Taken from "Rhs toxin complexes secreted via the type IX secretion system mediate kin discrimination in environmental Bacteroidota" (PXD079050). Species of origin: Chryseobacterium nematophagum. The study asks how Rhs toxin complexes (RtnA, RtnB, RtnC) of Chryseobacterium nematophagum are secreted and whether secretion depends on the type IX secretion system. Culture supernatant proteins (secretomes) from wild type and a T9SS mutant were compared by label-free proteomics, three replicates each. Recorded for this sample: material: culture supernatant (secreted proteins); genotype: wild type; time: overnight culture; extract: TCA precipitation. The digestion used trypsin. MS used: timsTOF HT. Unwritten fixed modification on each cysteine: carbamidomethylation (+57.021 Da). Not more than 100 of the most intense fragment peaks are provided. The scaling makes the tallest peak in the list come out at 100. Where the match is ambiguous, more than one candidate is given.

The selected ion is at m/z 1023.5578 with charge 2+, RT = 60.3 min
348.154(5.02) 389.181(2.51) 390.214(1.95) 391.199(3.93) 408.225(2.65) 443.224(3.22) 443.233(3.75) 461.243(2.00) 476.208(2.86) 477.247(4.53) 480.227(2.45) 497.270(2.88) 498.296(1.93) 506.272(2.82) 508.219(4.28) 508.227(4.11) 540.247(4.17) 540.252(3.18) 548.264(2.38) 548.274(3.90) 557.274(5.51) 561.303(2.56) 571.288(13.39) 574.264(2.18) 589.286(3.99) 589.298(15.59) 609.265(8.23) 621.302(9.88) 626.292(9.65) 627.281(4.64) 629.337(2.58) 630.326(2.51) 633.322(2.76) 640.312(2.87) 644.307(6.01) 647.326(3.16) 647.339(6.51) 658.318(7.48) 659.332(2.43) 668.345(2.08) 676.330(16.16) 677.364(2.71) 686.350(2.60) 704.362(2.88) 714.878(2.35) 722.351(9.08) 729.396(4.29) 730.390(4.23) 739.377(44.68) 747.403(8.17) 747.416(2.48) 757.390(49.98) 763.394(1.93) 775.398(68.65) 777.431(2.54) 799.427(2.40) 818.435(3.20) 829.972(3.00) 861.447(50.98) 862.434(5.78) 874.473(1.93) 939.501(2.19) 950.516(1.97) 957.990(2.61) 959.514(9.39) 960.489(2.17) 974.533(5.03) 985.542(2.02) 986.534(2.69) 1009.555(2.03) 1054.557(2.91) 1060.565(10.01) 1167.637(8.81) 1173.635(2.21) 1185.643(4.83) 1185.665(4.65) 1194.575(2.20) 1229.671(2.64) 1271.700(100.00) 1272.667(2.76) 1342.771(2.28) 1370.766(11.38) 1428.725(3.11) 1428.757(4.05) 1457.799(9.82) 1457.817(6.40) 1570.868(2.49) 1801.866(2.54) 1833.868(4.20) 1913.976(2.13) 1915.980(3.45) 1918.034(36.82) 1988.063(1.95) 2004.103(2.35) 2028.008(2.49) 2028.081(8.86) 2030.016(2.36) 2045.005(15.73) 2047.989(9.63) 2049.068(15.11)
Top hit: GAPYSLSVPISIPSSLSGWK
Certainty: almost certain, 99%
Formula: C95H148N22O28; Precursor error: +8.6 ppm; Backbone bonds with an ion: 12 of 19; Measured neutral mass: 2045.101 Da; Stretches of unproven order: G1-A2, P3-Y4, P9-I10, P13-S14, S15-L16, G18-K20
Peak labels: 348.154 = PYS internal | 389.181 = b4 | 390.214 = y3 | 461.243 = PYSL internal | 476.208 = b5 | 477.247 = y4 | 548.274 = PYSLS internal | 561.303 = a6 | 571.288 = b6-H2O | 589.298 = b6 | 647.339 = PYSLSV internal | 658.318 = b7-H2O | 676.330 = b7 | 677.364 = y6 | 729.396 = y14++ | 747.403 = a8 | 757.390 = b8-H2O | 775.398 = b8 | 777.431 = y15-NH3++ | 861.447 = y8 | 950.516 = y18-H2O++ | 959.514 = y18++ | 974.533 = y9 | 985.542 = b10 | 986.534 = y19-NH3++ | 1054.557 = b11-H2O | 1167.637 = b12-H2O | 1185.643 = b12 | 1271.700 = y12 | 1370.766 = y13 | 1457.799 = y14 | 1570.868 = y15 | 1918.034 = y18